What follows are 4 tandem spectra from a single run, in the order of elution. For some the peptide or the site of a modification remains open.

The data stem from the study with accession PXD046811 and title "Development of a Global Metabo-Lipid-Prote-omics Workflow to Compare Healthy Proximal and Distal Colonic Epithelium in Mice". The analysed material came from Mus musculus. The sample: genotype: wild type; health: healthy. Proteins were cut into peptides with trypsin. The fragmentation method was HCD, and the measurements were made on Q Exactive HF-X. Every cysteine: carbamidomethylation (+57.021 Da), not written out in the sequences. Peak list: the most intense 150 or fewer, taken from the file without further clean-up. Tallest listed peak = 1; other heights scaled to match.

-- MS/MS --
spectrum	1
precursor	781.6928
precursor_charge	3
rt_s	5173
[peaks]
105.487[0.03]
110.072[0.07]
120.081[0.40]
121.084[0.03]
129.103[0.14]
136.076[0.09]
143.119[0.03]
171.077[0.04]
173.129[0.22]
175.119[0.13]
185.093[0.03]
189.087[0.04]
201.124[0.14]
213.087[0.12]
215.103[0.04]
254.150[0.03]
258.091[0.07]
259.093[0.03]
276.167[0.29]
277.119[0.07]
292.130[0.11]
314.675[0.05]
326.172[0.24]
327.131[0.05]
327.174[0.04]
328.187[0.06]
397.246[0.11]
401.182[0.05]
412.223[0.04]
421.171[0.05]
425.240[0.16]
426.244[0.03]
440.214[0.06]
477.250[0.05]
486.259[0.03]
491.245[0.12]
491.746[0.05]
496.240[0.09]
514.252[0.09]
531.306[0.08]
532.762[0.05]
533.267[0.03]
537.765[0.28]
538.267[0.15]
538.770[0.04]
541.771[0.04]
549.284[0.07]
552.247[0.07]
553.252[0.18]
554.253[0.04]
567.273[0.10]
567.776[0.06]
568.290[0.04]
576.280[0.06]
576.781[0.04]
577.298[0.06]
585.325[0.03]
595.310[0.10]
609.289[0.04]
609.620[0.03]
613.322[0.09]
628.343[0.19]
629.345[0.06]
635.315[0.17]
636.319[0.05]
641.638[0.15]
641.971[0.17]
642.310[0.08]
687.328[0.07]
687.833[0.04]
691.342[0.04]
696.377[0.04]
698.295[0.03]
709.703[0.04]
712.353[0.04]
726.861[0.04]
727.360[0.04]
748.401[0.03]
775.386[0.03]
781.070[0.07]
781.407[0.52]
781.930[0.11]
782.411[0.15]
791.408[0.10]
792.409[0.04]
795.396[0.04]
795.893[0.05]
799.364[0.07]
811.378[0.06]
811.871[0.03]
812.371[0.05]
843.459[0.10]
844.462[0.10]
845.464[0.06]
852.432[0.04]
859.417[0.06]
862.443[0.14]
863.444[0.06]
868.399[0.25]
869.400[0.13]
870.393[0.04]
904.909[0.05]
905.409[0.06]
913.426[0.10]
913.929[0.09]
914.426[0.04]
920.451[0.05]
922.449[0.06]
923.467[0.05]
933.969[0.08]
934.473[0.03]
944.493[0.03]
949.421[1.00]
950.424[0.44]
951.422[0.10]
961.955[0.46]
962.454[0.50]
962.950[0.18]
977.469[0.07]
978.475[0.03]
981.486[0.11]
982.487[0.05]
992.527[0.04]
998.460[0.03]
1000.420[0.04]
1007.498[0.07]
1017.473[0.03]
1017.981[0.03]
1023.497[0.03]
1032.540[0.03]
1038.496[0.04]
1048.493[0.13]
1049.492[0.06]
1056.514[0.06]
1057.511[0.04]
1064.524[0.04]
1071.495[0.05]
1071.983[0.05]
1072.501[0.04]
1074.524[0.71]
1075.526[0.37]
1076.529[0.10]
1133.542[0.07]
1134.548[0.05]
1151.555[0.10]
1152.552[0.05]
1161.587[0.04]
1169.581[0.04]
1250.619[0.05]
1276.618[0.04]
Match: SGFEPPGDIEFEDYTQPMKR (80%)
Peak labels:
120.081,imm(F)
121.084,imm(F) 13C
136.076,imm(Y)
175.119,y1
292.130,b3
421.171,b4
531.306,y4
904.909,y15-NH3++
905.409,y15-NH3++ 13C
913.426,y15++
913.929,y15++ 13C
914.426,y15++ 13C2
923.467,y7
961.955,y16++
962.454,y16++ 13C
962.950,y16++ 13C2
1017.473,y17-H2O++
1017.981,y17-H2O++ 13C
1038.496,y8
Likely also present: VVHCSDLGLTSVPNNIPFDTR [z=3] - y2 276.167, y5 635.315, b6 698.295, y6 748.401, b7 811.378, y7 862.443, b8 868.399, b9 981.486

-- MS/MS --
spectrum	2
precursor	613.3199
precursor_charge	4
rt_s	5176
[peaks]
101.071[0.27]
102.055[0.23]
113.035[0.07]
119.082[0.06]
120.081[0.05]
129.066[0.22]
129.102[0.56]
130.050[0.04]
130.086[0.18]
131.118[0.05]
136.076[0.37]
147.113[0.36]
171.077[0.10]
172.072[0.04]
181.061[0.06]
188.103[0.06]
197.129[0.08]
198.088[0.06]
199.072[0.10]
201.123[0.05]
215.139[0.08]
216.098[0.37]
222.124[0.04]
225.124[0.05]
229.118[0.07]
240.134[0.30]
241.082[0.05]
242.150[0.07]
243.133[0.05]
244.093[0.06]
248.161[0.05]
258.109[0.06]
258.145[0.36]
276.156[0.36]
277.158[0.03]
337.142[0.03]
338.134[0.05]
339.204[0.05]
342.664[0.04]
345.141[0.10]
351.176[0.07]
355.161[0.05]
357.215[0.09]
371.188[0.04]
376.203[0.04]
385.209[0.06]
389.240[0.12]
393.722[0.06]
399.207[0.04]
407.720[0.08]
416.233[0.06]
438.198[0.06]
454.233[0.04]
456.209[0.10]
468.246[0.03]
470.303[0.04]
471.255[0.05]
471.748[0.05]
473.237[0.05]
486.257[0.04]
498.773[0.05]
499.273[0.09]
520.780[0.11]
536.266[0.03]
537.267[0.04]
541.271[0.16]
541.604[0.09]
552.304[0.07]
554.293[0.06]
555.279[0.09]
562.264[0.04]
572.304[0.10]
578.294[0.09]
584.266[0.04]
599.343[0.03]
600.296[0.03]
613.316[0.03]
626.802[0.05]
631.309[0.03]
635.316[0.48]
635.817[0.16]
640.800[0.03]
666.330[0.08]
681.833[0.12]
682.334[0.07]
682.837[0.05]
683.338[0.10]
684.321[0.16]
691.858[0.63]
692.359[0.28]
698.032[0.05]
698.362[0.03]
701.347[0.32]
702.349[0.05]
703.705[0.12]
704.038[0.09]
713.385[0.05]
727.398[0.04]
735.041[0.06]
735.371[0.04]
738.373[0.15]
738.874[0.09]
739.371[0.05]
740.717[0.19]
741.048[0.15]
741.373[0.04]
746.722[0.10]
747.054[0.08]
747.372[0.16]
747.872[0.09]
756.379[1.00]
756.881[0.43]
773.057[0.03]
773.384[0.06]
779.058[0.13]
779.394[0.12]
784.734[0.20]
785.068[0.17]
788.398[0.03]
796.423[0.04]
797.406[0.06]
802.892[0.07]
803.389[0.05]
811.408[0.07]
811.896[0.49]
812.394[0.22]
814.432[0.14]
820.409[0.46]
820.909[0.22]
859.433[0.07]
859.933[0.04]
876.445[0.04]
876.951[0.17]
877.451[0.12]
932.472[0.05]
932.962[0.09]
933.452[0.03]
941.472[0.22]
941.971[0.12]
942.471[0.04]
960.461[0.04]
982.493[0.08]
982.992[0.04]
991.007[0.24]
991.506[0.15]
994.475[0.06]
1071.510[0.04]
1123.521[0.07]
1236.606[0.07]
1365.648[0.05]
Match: no peptide assigned

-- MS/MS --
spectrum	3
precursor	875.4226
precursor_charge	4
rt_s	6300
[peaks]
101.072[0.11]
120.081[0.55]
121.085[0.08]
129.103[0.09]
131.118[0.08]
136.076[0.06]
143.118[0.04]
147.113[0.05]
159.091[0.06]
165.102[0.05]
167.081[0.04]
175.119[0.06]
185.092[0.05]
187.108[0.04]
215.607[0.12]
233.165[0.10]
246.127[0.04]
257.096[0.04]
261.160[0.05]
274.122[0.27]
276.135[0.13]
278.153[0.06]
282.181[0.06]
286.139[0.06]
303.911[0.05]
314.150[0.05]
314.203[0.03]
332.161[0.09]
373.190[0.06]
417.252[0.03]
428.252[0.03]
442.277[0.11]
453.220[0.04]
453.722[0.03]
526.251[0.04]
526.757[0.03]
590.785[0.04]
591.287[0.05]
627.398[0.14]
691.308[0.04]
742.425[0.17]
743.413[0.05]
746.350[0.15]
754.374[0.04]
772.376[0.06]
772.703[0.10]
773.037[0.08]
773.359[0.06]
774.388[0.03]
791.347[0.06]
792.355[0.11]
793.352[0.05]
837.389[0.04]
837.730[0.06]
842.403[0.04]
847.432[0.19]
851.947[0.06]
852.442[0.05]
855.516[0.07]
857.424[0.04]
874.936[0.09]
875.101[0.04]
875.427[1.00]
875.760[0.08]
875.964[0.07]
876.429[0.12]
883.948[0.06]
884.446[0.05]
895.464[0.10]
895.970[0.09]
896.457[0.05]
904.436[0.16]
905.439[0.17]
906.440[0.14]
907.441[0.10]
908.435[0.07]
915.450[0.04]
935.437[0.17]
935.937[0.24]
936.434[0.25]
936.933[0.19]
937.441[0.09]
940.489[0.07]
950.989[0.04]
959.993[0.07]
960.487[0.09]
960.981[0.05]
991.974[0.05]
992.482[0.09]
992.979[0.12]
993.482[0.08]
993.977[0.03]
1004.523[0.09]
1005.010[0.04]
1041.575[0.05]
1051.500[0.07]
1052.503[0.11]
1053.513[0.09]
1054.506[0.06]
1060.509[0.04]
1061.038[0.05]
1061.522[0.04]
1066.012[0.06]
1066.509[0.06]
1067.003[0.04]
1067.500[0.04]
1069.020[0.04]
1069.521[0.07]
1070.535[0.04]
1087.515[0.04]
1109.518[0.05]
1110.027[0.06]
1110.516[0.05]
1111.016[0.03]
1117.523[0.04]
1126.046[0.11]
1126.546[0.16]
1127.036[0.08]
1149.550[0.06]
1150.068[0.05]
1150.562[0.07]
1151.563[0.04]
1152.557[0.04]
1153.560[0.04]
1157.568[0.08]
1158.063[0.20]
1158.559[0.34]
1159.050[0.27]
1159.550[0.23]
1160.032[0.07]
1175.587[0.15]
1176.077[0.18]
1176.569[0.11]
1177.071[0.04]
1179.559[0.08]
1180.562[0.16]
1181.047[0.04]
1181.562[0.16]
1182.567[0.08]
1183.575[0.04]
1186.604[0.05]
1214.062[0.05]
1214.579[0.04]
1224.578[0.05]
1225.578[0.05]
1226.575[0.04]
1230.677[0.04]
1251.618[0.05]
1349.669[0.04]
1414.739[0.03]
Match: unidentified

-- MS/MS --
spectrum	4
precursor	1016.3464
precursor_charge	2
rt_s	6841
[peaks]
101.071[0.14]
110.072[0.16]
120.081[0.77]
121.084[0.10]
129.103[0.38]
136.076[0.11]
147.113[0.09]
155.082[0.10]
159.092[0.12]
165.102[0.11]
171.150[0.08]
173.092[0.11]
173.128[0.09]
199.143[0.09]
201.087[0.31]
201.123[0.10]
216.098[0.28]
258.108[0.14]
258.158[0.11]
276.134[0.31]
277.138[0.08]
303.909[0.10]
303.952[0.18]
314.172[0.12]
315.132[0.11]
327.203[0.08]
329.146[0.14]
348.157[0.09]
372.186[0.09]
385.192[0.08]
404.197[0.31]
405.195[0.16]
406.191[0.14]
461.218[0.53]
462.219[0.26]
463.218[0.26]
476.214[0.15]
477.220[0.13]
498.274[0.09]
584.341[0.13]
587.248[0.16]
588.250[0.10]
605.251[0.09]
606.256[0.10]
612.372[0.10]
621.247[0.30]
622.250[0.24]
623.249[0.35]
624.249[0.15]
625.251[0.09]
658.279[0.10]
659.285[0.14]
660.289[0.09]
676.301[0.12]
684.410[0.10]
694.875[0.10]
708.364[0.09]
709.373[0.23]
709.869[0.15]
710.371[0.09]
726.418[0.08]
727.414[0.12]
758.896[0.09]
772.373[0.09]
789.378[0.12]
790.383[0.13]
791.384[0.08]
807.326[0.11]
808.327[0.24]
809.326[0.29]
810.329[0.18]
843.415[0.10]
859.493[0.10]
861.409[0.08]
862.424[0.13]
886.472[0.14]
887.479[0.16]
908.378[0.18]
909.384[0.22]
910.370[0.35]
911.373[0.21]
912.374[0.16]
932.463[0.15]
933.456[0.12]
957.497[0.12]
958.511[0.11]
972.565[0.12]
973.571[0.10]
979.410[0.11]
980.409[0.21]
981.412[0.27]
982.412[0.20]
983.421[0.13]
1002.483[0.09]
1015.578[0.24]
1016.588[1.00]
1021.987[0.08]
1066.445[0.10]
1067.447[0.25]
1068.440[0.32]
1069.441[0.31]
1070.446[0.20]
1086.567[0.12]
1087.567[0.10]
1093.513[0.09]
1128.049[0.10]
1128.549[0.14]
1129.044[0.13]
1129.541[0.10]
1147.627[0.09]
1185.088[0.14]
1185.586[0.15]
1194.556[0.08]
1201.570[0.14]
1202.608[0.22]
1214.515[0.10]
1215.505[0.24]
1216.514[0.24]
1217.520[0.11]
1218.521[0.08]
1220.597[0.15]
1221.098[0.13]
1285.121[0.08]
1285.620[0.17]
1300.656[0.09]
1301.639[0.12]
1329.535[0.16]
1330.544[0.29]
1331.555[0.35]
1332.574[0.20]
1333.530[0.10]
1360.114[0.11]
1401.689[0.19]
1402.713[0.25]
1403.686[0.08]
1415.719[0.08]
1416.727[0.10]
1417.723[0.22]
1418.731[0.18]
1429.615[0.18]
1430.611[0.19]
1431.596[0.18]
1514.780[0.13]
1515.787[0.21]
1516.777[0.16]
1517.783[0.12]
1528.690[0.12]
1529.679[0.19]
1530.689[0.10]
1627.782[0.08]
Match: unidentified